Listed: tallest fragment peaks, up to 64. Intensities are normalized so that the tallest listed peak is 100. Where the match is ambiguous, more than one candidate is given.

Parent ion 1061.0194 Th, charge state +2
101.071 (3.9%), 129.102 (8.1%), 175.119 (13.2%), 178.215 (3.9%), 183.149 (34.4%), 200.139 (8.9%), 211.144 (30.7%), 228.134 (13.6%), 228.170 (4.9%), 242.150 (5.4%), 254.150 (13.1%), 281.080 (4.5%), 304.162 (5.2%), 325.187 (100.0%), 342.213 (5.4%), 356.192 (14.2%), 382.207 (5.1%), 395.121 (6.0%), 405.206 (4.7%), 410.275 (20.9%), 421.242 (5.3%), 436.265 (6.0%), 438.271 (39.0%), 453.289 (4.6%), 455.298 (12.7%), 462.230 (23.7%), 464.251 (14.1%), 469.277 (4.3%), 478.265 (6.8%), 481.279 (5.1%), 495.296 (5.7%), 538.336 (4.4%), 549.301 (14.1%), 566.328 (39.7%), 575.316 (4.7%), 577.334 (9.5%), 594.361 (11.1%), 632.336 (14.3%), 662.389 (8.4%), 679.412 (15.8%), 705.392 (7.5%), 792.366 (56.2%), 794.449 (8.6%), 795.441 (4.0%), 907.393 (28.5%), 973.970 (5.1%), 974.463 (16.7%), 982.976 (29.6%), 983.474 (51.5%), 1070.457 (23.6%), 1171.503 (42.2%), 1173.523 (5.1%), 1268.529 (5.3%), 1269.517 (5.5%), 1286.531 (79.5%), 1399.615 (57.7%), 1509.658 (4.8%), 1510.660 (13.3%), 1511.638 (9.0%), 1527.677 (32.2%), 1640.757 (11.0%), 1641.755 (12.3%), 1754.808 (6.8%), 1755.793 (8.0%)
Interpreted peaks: y1 175.12; y2 304.16; y3 405.21; y4 462.23; y5 575.32; y6 632.34; y7 792.37; y8 907.39; y9 1070.46; y10 1171.50; y11 1286.53; y12 1399.62; y13 1527.68; y14 1640.76; y15 1754.81; y17++ 982.98; b3 254.15; b5 481.28; b6 594.36; y11-H2O 1268.53; y13-H2O 1509.66; y13-NH3 1510.66; y17-H2O++ 973.97; y17-NH3++ 974.46; b5-NH3 464.25; b6-NH3 577.33; b7-NH3 705.39; a2 129.10; a5 453.29; PL-CO internal 183.15; LN-CO internal 200.14; PL internal 211.14; LN internal 228.13; LQ internal 242.15; PLN internal 325.19; NLQ internal 356.19; PLNL internal 438.27; LNLQ internal 469.28; PLNLQ internal 566.33; PLNLQI internal 679.41; imm Q 101.07; y17++ isotope 983.47; y11-H2O isotope 1269.52; y13-NH3 isotope 1511.64; y14 isotope 1641.76; y15 isotope 1755.79
Likeliest peptide: GVPLNLQIDTYDC(cam)GLGTER
How sure: secure
PTMs: carbamidomethylation on C13 | Molecular formula: C90H145N25O32S | Monoisotopic mass: 2120.0208 Da | Observed mass: 2120.024 Da | Stretches of unproven order: G1-V2

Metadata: Sample conditions: run type: standard; material: synthetic tryptic peptide pool. Instrument: Orbitrap Fusion ETD, HCD. Sample: chemically synthesised peptides.